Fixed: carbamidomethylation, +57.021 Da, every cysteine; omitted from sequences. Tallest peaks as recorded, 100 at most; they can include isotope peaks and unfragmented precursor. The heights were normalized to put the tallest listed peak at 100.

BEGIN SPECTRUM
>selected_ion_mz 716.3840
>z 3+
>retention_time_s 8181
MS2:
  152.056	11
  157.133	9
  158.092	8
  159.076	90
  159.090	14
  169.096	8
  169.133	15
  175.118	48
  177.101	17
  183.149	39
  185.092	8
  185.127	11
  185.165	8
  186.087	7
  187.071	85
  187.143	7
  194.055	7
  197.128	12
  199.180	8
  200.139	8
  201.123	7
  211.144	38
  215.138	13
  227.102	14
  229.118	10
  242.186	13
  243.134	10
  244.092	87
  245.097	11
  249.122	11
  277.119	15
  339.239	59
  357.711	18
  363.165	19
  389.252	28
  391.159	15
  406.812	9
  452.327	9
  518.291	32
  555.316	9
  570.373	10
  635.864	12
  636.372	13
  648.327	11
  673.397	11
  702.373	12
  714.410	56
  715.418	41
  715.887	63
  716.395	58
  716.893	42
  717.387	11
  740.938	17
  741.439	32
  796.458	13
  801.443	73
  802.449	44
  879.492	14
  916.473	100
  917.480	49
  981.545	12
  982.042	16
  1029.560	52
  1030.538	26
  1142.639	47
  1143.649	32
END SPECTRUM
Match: DAGFFEPLKLLDSPVEITR
Estimated confidence: 0.99
Modified residues: none; Theoretical neutral mass: 2146.1310 Da; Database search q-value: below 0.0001; Species: Ruegeria pomeroyi; Measured neutral mass: 2146.130 Da
Ions assigned:
158.092  y1-NH3
159.076  a2
169.133  internal PV-CO
175.118  y1
183.149  internal PL-CO
185.092  internal SP
187.071  b2
187.143  internal IT-CO
197.128  internal PV
201.123  internal LD-CO
211.144  internal PL
215.138  internal IT
227.102  internal EP
229.118  internal LD
242.186  internal LK
243.134  internal EI
244.092  b3
245.097  b3 13C
249.122  internal FE-CO
277.119  internal FE
339.239  internal PLK
357.711  y6++
363.165  a4
389.252  y3
391.159  b4
518.291  y4
635.864  y11++
714.410  y6
715.418  y6 13C
740.938  y13++
796.458  y14-H2O++
801.443  y7
802.449  y7 13C
916.473  y8
917.480  y8 13C
1029.560  y9
1142.639  y10
1143.649  y10 13C

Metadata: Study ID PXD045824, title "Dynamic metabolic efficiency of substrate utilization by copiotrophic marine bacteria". Organisms in this study: Alteromonas macleodii and Ruegeria pomeroyi DSS-3. Conditions of this sample: strain: DSS-3; material: cells; medium: acetate. The digest was prepared with trypsin. Data acquired on Orbitrap Fusion.